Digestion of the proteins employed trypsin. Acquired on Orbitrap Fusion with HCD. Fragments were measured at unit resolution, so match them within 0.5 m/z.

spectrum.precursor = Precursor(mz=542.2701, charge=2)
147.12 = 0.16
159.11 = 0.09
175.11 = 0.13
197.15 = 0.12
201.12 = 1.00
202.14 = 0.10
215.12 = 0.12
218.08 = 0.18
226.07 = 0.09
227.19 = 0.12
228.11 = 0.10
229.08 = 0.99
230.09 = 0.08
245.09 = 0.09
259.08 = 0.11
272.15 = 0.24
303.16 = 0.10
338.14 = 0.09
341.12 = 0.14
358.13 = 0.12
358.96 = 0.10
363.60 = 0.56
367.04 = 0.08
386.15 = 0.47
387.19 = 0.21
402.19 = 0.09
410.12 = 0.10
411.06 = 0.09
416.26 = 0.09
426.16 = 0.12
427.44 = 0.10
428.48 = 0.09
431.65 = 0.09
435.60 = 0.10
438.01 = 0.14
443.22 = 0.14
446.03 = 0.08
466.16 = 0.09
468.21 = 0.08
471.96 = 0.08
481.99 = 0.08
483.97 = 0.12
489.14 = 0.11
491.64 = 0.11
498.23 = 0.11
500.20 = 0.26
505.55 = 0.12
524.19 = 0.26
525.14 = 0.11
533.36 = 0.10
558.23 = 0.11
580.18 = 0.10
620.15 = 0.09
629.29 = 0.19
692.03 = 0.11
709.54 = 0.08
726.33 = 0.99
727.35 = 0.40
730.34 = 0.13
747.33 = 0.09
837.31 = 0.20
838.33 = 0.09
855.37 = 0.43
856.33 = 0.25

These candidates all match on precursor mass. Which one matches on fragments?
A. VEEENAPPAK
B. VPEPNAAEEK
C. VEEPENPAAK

C, which is VEEPENPAAK. Count the b and y ions that match: 8 for A, 2 for B and 11 for C.

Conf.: 99%
Labelled peaks:
147.12 → y1
201.12 → a2
218.08 → y2
229.08 → b2
272.15 → y3-NH3
358.13 → b3
363.60 → y7(2+)
386.15 → y4
500.20 → y5
533.36 → p-H2O(2+)
629.29 → y6
726.33 → y7
727.35 → y7 M+1
855.37 → y8
856.33 → y8 M+1